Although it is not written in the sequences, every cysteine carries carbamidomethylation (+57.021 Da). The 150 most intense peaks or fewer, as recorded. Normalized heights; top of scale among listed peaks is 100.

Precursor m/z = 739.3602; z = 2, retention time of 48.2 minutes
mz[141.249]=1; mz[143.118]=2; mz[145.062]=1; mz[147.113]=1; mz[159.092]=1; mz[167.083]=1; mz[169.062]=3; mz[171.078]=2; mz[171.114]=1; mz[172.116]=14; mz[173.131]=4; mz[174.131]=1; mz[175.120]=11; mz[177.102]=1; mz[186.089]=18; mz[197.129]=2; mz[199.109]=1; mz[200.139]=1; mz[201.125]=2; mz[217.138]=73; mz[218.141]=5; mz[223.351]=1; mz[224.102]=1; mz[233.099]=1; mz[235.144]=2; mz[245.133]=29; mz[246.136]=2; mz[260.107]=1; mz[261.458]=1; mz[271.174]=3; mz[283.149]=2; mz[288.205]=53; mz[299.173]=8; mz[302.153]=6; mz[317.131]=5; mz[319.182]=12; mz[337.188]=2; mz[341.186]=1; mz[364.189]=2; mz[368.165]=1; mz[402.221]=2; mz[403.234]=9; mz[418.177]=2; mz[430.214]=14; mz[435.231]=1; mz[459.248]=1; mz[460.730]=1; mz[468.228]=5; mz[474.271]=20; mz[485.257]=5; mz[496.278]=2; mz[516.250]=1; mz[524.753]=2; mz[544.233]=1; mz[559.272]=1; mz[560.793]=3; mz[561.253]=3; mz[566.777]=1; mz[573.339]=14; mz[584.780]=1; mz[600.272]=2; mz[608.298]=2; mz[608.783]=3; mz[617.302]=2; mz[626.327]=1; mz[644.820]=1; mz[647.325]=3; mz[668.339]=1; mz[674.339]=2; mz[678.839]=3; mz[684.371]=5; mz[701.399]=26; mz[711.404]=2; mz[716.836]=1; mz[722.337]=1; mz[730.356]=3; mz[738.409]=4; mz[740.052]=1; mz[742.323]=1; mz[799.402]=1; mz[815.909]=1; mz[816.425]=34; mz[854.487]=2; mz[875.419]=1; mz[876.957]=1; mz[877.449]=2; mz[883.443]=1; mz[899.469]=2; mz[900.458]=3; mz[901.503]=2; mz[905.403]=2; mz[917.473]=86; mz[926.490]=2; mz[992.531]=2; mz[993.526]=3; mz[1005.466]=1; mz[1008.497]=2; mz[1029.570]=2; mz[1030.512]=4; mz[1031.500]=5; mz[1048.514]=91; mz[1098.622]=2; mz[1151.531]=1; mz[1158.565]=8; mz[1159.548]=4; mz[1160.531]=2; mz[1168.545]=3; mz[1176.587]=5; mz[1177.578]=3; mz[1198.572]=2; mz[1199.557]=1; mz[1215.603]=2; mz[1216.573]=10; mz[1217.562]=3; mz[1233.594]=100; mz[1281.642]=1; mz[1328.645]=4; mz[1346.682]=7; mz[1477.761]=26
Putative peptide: MLGQMTDQVADLR (0.99)
Chemical formula: C60H104N18O21S2 | Theoretical neutral mass: 1476.7065 Da | Precursor mass error: -0.4 ppm | Explained intensity: 78% | Backbone bonds with an ion: 12 of 12 | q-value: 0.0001 | Species: Homo sapiens | Order taken from the database: none
Peaks accounted for:
y11 1233.594
y9 1048.514
y8 917.473
a2 217.138
y2 288.205
y7 816.425
b2 245.133
y6 701.399
y4 474.271
internal-GQ 186.089
y5 573.339
b4 430.214
y1 175.120
y11-NH3 1216.573
y3 403.234
internal-LGQ 299.173
y10-H2O 1158.565
y12 1346.682
b3 302.153
y6-NH3 684.371
internal-GQM 317.131
a2+i 218.141
y10-NH3 1159.548
y9-H2O 1030.512
y2-NH3 271.174
prec-H2O^2 730.356
b5 561.253
y11-NH3^2 608.783
y11-H2O^2 608.298
a4 402.221
internal-LG-CO 143.118
y11^2 617.302
y8-H2O 899.469
internal-GQMT 418.177
b2+i 246.136
internal-QM 260.107
b5-NH3 544.233
y9-NH3^2 516.250
y7-NH3 799.402
internal-LG 171.114
internal-MT 233.099

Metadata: The origin of the sample is Homo sapiens. Sample details: material: laser-microdissected glomeruli (FFPE kidney biopsy); clinical group: dense deposit disease. Proteins were proteolysed with trypsin.